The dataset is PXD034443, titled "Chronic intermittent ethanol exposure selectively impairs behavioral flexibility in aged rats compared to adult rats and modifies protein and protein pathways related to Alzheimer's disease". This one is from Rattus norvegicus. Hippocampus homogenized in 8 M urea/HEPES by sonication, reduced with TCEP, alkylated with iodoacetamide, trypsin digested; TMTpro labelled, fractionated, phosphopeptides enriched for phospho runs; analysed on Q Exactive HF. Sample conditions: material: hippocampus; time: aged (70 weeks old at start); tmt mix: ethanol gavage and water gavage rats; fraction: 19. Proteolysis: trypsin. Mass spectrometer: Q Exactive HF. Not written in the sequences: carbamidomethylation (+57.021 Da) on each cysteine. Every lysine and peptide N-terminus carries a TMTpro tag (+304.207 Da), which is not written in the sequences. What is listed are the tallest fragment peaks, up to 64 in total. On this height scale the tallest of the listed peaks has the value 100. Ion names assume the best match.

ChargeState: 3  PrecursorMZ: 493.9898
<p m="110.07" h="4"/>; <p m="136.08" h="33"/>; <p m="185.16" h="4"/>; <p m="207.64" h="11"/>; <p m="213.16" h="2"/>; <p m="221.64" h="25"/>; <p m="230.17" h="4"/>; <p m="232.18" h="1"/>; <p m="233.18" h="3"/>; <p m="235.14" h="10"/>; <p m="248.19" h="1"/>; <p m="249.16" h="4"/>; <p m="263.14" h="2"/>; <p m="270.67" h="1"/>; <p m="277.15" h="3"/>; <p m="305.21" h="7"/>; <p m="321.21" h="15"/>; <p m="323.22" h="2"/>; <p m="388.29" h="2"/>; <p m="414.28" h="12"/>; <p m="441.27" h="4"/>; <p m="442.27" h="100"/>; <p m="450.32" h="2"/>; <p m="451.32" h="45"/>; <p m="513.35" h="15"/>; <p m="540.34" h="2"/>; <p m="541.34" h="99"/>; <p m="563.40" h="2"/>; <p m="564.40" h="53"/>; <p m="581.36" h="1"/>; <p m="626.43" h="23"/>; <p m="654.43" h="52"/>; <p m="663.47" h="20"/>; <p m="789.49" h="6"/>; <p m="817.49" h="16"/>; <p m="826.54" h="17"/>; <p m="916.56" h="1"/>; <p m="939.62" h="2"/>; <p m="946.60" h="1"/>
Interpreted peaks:
451.32 → y1 +K
564.40 → y2 +L
663.47 → y3 +V
826.54 → y4 +Y
939.62 → y5 +I
442.27 → b1 +H
221.64 → b1++
541.34 → b2 +V
654.43 → b3 +I
817.49 → b4 +Y
916.56 → b5 +V
414.28 → a1
513.35 → a2
626.43 → a3
789.49 → a4
185.16 → int. VI-CO
213.16 → int. VI
235.14 → int. YV-CO
249.16 → int. IY-CO
263.14 → int. YV
277.15 → int. IY
110.07 → imm. H
136.08 → imm. Y
305.21 → cleaved tag
Candidate: HVIYVLK [99%]
Molecular formula: C59[13C]14H120N12[15N]4O15; Intensity explained: 91%; Backbone bonds with an ion: 6 of 6; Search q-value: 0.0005